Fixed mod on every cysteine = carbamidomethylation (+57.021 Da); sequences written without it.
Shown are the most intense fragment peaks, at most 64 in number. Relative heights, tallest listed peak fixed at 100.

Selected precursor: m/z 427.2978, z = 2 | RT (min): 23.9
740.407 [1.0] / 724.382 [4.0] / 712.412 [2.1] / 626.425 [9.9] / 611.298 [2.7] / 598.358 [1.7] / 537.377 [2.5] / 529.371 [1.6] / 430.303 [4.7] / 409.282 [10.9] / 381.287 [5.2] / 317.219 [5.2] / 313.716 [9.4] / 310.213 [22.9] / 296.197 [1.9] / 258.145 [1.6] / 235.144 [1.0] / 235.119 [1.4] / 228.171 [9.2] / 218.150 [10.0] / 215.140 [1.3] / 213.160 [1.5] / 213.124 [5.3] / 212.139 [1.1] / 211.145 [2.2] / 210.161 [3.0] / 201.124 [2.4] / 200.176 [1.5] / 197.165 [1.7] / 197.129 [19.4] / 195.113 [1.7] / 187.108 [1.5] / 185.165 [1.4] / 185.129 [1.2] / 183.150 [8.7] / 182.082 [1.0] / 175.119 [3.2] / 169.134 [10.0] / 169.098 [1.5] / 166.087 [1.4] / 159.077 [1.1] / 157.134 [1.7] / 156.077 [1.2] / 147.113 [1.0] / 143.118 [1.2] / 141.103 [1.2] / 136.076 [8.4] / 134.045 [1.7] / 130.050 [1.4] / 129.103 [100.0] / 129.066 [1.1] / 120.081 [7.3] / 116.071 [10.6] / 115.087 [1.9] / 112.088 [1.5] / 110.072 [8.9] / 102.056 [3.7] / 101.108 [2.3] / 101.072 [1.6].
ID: KVPVIVKA (99%)
PTMs: none; Calculated monoisotopic mass: 852.5797 Da; Error: +1.6 ppm; Share of listed intensity explained: 30%; Cleavages seen: 5 of 7; Precursor neutral mass: 852.581 Da
Identified fragments:
  101.11 a1
  200.18 a2
  201.12 y2-NH3
  210.16 b2-H2O
  211.15 b2-NH3
  218.15 y2
  228.17 b2
  296.20 internal VPV
  310.21 b6-NH3 2+
  313.72 y6 2+
  317.22 y3
  409.28 internal VPVI
  430.30 y4
  529.37 y5
  537.38 b5
  626.43 y6

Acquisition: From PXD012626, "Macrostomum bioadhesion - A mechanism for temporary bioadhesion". Sample: Macrostomum lignano. Conditions of this sample: strain: DV1; material: tail tissue; extract: deglycosylated. Proteins were cut into peptides with Lys-N. Instrument: Q Exactive (fragmentation by HCD).